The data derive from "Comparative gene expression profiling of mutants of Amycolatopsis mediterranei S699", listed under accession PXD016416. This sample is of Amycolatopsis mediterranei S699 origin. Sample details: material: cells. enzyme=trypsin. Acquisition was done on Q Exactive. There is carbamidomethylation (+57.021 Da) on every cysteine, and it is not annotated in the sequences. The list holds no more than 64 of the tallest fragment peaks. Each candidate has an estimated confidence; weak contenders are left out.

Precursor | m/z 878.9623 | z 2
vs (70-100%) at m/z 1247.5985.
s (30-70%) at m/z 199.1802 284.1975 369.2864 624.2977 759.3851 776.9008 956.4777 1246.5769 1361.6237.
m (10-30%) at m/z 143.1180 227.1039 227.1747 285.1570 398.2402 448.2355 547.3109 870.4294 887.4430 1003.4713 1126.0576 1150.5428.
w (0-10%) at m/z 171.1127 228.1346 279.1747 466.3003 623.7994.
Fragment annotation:
  199.1802 a2
  227.1747 b2
  284.1975 b3
  285.1570 int(GIN)
  398.2402 int(LGIN)
  448.2355 y4
  547.3109 y5
  623.7994 y11 2+
  759.3851 y7
  870.4294 p-NH3 2+
  887.4430 y8
  1246.5769 y11
Peptide: LLGINPFDQPDVETAK, 90%
Elemental formula: C79H125N19O26 | Monoisotopic mass: 1755.9043 Da | Mass error: +3.3 ppm | Backbone bonds with an ion: 7 of 15 | Species: Amycolatopsis mediterranei | Neutral mass: 1755.910 Da